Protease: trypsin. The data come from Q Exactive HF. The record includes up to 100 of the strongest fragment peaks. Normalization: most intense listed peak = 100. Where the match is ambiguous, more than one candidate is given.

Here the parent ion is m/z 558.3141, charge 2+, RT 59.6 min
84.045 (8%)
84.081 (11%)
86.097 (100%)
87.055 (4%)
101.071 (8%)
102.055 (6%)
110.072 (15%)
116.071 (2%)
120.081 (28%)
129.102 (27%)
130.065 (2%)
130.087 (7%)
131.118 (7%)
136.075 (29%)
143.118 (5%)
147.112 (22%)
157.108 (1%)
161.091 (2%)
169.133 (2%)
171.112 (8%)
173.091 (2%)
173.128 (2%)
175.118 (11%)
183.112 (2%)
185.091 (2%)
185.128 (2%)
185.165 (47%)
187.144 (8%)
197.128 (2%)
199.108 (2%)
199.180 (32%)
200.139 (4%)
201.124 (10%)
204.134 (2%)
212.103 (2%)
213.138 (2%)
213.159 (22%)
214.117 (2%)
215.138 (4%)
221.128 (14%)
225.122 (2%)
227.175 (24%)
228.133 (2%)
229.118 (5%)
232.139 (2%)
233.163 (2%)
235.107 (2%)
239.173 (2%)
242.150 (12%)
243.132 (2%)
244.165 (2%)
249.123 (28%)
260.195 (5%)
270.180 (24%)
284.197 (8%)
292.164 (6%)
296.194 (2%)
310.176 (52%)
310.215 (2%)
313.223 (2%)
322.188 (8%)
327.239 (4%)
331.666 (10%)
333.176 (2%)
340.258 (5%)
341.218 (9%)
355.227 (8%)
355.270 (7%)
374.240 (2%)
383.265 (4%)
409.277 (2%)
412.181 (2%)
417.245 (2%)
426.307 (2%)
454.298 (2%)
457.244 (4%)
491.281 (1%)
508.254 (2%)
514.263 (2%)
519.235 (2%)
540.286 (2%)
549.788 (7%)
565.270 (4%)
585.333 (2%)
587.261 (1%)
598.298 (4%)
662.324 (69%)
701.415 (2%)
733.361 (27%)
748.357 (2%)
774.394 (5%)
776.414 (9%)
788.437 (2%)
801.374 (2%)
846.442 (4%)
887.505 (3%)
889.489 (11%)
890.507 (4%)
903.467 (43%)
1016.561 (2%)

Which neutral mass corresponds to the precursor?
1114.614 Da, i.e. (m/z − 1.00728) × 2.

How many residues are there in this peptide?
11 residues in total.

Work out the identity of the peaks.
imm(E-18) 84.045, imm(L/I) 86.097, imm(E) 102.055, imm(F) 120.081, int(LG-28) 143.118, y1-18 157.108, int(LG) 171.112, y1 175.118, int(LA) 185.128, a2 185.165, int(PGG) 212.103, b2 213.159, int(GLA) 242.150, b3 270.180, int(LGL) 284.197, y2 322.188, y6(2+) 331.666, a4 355.270, b4 383.265, a5 426.307, b5 454.298, y4 508.254, y5 565.270, y6 662.324, y7 733.361, y8 846.442, y9 903.467, y10 1016.561

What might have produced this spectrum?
{"VLGLAPGGEFR": "99%"}

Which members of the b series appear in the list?
b2, b3, b4 and b5.